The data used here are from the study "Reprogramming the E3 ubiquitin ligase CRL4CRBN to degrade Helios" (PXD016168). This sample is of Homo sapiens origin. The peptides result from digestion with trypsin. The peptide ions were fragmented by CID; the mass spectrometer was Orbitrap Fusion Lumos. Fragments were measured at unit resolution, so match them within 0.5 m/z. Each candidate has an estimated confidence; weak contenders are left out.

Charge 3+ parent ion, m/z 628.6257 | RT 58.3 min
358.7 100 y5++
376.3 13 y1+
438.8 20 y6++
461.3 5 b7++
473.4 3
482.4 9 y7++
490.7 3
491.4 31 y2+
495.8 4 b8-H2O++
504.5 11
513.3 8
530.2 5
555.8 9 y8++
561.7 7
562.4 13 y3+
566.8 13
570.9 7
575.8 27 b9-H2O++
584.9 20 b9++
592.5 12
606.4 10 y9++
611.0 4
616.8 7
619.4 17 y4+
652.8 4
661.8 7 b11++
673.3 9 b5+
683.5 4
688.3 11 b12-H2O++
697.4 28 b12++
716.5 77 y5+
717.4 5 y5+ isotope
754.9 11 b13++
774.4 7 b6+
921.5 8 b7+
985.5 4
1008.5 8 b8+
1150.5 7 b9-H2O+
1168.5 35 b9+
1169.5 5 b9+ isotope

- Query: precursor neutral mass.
  Taking the proton mass 1.00728 off the m/z and then multiplying by 3 gives 1882.855 Da.

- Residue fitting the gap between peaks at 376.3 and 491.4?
  Between the peaks lies a gap of 115.1, matching aspartate (D), for which the residue mass is 115.0.

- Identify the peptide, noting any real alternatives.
  C[+57.0215]HEFVTFSC[+57.0215]PGADK[+229.1629] (near certain, 99%)